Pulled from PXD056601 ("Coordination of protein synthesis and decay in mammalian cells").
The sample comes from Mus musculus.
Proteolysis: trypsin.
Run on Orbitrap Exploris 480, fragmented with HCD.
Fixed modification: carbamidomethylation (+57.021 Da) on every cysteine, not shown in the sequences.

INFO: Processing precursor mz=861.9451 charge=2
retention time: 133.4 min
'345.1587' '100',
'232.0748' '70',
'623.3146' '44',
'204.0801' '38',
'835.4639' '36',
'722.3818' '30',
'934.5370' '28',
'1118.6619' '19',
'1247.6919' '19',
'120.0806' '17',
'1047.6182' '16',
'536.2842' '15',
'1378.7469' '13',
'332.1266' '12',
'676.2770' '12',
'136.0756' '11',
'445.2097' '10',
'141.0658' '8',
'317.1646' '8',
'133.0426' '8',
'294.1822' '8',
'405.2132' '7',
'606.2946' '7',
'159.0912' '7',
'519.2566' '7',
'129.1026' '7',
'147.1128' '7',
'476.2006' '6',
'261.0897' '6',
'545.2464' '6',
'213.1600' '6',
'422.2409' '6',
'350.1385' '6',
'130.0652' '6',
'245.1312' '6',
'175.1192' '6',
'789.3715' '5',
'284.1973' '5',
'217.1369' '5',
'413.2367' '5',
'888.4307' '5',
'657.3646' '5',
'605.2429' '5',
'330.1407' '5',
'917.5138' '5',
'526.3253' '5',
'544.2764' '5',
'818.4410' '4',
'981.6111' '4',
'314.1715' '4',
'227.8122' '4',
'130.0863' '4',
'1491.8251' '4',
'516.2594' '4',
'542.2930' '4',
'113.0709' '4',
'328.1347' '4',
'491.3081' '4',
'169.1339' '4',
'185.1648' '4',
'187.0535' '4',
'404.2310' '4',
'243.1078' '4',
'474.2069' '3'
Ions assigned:
147.1128: y_1 +K
294.1822: y_2 +F
422.2409: y_3 +Q
536.2842: y_4 +N
623.3146: y_5 +S
722.3818: y_6 +V
835.4639: y_7 +L
934.5370: y_8 +V
1047.6182: y_9 +L
1118.6619: y_10 +A
1247.6919: y_11 +E
1378.7469: y_12 +M
1491.8251: y_13 +L
232.0748: b_2 +CA
345.1587: b_3 +L
476.2006: b_4 +M
605.2429: b_5 +E
676.2770: b_6 +A
789.3715: b_7 +L
888.4307: b_8 +V
129.1026: y_1-H2O
130.0863: y_1-NH3
404.2310: y_3-H2O
405.2132: y_3-NH3
519.2566: y_4-NH3
606.2946: y_5-NH3
818.4410: y_7-NH3
917.5138: y_8-NH3
133.0426: a_1
204.0801: a_2
317.1646: a_3
185.1648: internal LV-CO
213.1600: internal LV
217.1369: internal LM-CO
243.1078: internal NQ
245.1312: internal LM
261.0897: internal ME
284.1973: internal ALV
314.1715: internal EAL
330.1407: internal SNQ
332.1266: internal MEA
413.2367: internal EALV
445.2097: internal ALME
120.0806: imm. F
Potential peptides:
- CALMEALVLVSNQFK (prob. 0.99)
Backbone bonds with an ion: 13 of 14; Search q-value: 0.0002; Source protein: Exportin-5 (Xpo5, Q924C1); Species: Mus musculus